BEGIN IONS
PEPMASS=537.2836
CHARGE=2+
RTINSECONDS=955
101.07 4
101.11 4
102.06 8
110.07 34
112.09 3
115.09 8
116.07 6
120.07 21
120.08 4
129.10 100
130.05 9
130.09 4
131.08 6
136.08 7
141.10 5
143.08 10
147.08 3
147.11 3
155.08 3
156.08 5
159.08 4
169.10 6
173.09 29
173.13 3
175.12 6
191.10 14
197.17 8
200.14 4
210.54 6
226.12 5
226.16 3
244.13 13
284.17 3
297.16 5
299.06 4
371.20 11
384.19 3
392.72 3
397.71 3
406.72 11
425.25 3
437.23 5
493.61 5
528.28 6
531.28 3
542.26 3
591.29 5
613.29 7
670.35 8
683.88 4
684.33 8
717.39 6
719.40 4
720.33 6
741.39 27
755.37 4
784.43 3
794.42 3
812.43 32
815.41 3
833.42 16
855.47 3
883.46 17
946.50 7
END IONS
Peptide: KPGAASSAAAAAT 0.99
PTMs: none | Molecular formula: C44H76N14O17 | Theoretical neutral mass: 1072.5513 Da | Intensity explained: 40% | Bond coverage: 7 of 12 | Observed mass: 1072.553 Da
Fragment ions:
a1: 101.11
y1-18: 102.06
y1: 120.07
y2-18: 173.09
y2: 191.10
int(PGA): 226.12
b2: 226.16
y3-18: 244.13
int(PGAA): 297.16
b9^2: 371.20
int(PGAAS): 384.19
b10-18^2: 397.71
b10^2: 406.72
b5: 425.25
prec-18^2: 528.28
b8: 670.35
b9: 741.39
a10: 784.43
b10-18: 794.42
b10: 812.43
a11: 855.47
b11: 883.46
Further peaks fit a co-eluting peptide: KIIESYGHK (2+, m/z 537.80): y1 147.11, y2 284.17, y5 591.29, y6 720.33, y7 833.42, y8 946.50

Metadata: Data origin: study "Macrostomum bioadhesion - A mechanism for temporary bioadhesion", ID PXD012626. The sample was prepared from Macrostomum lignano. The sample: strain: DV1; material: tail tissue; extract: deglycosylated. The proteins underwent Lys-N digestion. Setup: Q Exactive, HCD.